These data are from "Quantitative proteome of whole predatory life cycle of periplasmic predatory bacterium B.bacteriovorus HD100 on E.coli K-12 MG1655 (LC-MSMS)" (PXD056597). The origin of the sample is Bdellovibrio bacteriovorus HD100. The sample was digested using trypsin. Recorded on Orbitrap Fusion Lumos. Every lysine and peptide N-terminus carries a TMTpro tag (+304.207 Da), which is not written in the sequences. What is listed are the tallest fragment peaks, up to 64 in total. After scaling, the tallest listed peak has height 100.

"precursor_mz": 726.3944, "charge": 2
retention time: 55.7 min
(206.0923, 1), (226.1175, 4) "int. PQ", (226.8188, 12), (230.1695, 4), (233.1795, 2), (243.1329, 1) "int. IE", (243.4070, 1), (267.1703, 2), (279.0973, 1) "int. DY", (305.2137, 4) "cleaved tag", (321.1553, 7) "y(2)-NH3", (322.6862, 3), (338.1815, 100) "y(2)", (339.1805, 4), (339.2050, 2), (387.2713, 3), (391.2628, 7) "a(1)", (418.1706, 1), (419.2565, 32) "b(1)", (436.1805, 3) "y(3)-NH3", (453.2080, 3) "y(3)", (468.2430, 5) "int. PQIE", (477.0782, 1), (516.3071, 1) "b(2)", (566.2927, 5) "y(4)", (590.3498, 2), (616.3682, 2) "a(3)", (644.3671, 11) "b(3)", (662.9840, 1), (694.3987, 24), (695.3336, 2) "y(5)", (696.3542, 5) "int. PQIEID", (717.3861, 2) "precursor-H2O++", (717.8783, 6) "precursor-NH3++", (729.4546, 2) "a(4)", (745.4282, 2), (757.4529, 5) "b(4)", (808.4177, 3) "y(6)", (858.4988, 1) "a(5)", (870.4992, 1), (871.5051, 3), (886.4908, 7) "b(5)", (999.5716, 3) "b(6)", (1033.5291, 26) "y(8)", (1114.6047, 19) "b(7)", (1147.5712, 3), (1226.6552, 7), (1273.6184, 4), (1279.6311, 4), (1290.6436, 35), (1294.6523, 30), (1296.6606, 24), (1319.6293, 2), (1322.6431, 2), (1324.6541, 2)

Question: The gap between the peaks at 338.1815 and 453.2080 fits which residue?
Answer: Taking the difference yields 115.0265, in agreement with aspartate (D), residue mass 115.0269.

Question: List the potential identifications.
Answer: NPQIEIDYR
Chance of being right: 99%
Next best: n/a